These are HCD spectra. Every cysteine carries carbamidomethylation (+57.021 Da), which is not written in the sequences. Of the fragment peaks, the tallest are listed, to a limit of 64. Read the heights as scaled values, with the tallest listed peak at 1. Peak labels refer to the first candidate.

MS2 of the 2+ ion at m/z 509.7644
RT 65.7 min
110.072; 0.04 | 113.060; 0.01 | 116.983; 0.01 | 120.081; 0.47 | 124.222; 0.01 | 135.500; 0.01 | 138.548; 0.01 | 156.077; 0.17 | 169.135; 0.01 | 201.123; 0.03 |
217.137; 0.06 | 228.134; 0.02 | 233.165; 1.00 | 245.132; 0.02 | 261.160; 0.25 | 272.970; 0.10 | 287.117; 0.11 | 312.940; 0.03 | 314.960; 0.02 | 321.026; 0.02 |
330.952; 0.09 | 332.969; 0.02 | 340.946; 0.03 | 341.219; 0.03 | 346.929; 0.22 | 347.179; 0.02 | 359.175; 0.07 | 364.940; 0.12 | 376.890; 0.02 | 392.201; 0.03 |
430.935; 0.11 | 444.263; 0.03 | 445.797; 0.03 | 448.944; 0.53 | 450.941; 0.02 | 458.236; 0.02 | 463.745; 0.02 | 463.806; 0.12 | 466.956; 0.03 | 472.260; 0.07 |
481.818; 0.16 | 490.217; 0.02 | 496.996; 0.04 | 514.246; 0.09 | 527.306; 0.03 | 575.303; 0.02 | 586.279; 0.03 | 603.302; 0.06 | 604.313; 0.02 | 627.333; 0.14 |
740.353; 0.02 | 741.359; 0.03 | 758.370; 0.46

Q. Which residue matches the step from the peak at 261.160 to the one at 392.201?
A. The gap amounts to 131.041; the matching residue is methionine (M) at residue mass 131.040.

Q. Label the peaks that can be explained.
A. 156.077 y1 +H, 287.117 y2 +M, 514.246 y4 +NL, 627.333 y5 +L, 758.370 y6 +M, 261.160 b2 +FI, 392.201 b3 +M, 233.165 a2, 217.137 internal IM-CO, 228.134 internal LN, 245.132 internal IM, 341.219 internal LNL, 359.175 internal MLN, 472.260 internal IMLN, 110.072 imm H, 120.081 imm F

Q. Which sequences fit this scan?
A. FIMLNLMH
P(correct): 0.98
Competing matches: none

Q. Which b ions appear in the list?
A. b2 and b3.

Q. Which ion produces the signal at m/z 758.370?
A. The signal at m/z 758.370 is annotated y6: the last 6 residues (MLNLMH), charge 1+.